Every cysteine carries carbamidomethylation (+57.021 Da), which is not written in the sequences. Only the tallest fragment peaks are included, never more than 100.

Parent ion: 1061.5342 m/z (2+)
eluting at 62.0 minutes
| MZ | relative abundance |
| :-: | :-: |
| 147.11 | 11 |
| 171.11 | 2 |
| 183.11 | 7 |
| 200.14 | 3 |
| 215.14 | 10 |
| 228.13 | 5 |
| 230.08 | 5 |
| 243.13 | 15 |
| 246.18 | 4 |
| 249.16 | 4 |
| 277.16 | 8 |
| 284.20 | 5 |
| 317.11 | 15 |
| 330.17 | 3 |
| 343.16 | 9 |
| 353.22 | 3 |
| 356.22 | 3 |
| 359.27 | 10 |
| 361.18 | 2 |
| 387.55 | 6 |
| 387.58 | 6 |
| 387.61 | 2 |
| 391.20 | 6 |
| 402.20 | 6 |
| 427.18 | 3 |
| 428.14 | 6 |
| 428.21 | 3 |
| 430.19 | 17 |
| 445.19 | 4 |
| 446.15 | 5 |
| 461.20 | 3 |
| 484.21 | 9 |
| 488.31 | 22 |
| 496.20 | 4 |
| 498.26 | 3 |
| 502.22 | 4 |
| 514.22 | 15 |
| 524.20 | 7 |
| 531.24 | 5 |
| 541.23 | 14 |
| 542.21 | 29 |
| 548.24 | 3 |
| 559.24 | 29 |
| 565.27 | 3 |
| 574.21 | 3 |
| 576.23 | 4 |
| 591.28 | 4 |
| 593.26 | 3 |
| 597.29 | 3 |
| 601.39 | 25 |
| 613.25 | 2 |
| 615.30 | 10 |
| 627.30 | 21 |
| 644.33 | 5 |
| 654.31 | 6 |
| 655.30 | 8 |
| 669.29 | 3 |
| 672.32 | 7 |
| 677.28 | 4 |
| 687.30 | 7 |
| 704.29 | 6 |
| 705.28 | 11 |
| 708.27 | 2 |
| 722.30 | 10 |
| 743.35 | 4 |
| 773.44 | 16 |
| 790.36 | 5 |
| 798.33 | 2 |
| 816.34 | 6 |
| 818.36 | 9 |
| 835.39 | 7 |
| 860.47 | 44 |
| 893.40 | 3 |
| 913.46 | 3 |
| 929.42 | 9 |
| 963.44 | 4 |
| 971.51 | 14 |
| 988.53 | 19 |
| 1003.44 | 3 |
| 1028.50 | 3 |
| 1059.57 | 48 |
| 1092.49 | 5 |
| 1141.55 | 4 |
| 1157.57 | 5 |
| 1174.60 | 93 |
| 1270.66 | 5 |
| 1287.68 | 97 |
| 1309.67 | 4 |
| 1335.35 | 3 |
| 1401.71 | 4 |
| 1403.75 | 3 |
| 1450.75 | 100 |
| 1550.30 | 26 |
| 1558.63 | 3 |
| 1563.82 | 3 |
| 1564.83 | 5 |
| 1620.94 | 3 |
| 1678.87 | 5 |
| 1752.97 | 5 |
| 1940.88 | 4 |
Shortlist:
  IESDNLYIDAQSGDIELVK | 99%
Molecular formula: C92H148N22O35
Monoisotopic mass: 2121.0477 Da
Error: +2.9 ppm
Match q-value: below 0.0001
Source protein: DUF4097 domain-containing protein (FUT82_06050, A0A0B7GVF2)
Position in protein: 114-132
Neutral mass: 2121.054 Da
Residues the ladder does not order: I1-E2, G13-D14
Ions assigned:
y1: 147.11
int. NL-CO: 200.14
a2: 215.14
int. NL: 228.13
int. DN: 230.08
b2: 243.13
y2: 246.18
int. LY-CO: 249.16
int. LY: 277.16
int. SDN: 317.11
b3: 330.17
int. DNL: 343.16
int. IEL: 356.22
y3: 359.27
int. NLY: 391.20
b4-H2O: 427.18
int. IDAQ: 428.21
int. SDNL: 430.19
b4: 445.19
int. ESDN: 446.15
y4: 488.31
a5: 531.24
b5-H2O: 541.23
b5-NH3: 542.21
b5: 559.24
y5: 601.39
a6: 644.33
b6-H2O: 654.31
b6-NH3: 655.30
b6: 672.32
y7: 773.44
b7-NH3: 818.36
b7: 835.39
y8: 860.47
y9-NH3: 971.51
y9: 988.53
y10: 1059.57
y11-NH3: 1157.57
y11: 1174.60
y12-NH3: 1270.66
y12: 1287.68
y13: 1450.75
y14: 1563.82
y14 M+1: 1564.83

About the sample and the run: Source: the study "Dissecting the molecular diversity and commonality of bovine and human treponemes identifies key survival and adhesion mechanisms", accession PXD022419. Digested with trypsin. MS used: Q Exactive.